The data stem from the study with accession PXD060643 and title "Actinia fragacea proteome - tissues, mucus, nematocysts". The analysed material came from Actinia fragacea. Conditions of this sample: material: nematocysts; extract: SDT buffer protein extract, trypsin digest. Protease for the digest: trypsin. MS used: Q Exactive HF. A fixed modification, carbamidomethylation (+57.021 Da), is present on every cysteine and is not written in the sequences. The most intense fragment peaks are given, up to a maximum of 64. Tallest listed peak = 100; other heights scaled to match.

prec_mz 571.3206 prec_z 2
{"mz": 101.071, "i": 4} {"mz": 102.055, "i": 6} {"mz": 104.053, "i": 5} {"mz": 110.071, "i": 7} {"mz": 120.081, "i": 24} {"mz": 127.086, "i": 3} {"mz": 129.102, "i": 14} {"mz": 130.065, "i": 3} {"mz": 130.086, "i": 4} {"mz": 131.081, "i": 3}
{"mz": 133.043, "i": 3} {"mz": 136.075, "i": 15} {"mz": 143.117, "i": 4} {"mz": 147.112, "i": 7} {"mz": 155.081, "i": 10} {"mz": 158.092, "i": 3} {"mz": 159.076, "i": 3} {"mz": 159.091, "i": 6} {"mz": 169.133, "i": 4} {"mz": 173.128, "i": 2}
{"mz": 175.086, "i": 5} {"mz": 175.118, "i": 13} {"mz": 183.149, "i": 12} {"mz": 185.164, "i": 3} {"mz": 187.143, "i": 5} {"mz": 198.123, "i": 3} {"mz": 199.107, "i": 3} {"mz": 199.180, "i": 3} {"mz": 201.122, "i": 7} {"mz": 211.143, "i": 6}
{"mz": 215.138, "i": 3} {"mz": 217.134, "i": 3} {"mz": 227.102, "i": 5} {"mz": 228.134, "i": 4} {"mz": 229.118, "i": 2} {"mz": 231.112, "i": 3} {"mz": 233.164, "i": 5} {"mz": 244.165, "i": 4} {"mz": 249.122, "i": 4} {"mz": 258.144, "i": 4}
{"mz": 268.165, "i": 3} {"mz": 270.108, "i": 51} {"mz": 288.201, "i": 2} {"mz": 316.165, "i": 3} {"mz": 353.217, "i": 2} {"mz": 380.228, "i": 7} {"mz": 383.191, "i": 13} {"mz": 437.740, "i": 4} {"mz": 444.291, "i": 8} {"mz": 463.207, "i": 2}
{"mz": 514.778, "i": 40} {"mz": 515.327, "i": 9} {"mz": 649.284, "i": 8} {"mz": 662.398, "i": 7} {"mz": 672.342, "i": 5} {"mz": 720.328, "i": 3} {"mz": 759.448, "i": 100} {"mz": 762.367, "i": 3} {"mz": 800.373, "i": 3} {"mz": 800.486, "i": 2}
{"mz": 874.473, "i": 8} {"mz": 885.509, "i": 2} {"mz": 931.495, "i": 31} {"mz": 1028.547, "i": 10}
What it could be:
  LPGDPFAGVIR [99%]
Formula: C53H84N14O14
Theoretical neutral mass: 1140.6291 Da
Bonds covered: 9 of 10
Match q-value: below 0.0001
Protein: Uncharacterized protein LOC116301037 (LOC116301037, A0A6P8IGJ0)
Protein positions: 2255-2265
Measured neutral mass: 1140.627 Da
Residues whose order the peaks leave open: G8-V9
Fragment matches:
ion	m/z
y1	175.12
y2	288.20
y4	444.29
y5	515.33
y6	662.40
y7	759.45
y7²⁺	380.23
y8	874.47
y8²⁺	437.74
y9	931.50
y10	1028.55
y10²⁺	514.78
b2	211.14
b3	268.17
b4	383.19
y1-NH3	158.09
a2	183.15
int. PG-CO	127.09
int. PG	155.08
int. AGV	228.13
int. PGD	270.11
int. PFA	316.17
imm F	120.08